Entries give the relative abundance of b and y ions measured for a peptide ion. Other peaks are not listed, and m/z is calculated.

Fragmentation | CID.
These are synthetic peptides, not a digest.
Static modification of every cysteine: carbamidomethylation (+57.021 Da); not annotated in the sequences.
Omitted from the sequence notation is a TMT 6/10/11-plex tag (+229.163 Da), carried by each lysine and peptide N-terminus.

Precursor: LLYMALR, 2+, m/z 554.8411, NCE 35
934.5634 / 0.470 b(6)
821.4792 / 1.000 b(5)
766.4280 / 0.610 y(6)
750.4421 / 0.490 b(4)
653.3439 / 0.310 y(5)
619.4017 / 0.340 b(3)
490.2806 / 0.090 y(4)
456.3383 / 0.290 b(2)
359.2401 / 0.030 y(3)
343.2543 / 0.370 b(1)
288.2030 / 0.030 y(2)
175.1190 / 0.240 y(1)

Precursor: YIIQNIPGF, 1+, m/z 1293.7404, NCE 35
1128.6615 / 0.030 b(8)
1071.6400 / 0.020 b(7)
974.5872 / 1.000 b(6)
861.5032 / 0.720 b(5)
747.4603 / 0.160 b(4)
619.4017 / 0.120 b(3)
506.3176 / 0.090 b(2)
393.2336 / 0.020 b(1)

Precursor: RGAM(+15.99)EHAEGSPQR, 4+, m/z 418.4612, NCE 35
744.3635 / 0.024 y(7)
673.3264 / 0.171 y(6)
636.3036 / 0.073 b(10)^2
592.7876 / 0.073 b(9)^2
564.2769 / 0.073 b(8)^2
544.2838 / 0.659 y(5)
505.7361 / 0.049 y(9)^2
499.7556 / 0.195 b(7)^2
487.2623 / 0.098 y(4)
464.2370 / 0.878 b(6)^2
456.8891 / 0.024 b(11)^3
441.2148 / 0.024 y(8)^2
424.5382 / 0.073 b(10)^3
410.1840 / 0.049 y(11)^3
400.2303 / 0.463 y(3)
395.7076 / 0.537 b(5)^2
376.5204 / 1.000 b(8)^3
372.6854 / 0.098 y(7)^2
333.5062 / 0.268 b(7)^3
309.8271 / 0.342 b(6)^3
303.1775 / 0.073 y(2)
244.1348 / 0.024 y(4)^2
200.6188 / 0.219 y(3)^2
175.1190 / 0.049 y(1)